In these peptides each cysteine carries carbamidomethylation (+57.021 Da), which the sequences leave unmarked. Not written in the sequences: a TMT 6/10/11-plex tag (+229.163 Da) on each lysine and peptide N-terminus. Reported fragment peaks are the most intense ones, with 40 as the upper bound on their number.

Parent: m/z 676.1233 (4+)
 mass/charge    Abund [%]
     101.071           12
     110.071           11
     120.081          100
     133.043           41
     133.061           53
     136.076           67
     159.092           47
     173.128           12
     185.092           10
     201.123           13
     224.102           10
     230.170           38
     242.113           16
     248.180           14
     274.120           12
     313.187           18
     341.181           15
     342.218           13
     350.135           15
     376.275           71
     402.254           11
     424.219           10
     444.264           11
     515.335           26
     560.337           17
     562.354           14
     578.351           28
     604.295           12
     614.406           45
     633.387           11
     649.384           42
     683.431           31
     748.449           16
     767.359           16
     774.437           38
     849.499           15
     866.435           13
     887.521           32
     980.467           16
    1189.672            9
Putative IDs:
- ATLVCLISDFYPSGVTVAW(+15.99)K (75%)
Assigned peaks:
mz,ion
376.275,y1+ +K
578.351,y2+ +W(+15.99)
649.384,y3+ +A
748.449,y4+ +V
849.499,y5+ +T
1189.672,y9+
402.254,b2+ +AT
515.335,b3+ +L
614.406,b4+ +V
774.437,b5+ +C
887.521,b6+ +L
560.337,y2-H2O+
173.128,int(IS-CO)
185.092,int(PS)
201.123,int(IS)
224.102,int(PSG-H2O)
242.113,int(PSG)
274.120,int(CL)
341.181,int(PSGV)
350.135,int(SDF)
120.081,imm F
133.043,imm C(cam)
136.076,imm Y
159.092,imm W
230.170,cleaved tag

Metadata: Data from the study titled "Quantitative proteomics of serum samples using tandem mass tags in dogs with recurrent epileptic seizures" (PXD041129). Taxonomy: Canis lupus. Proteins were digested with trypsin. Which instrument? Q Exactive.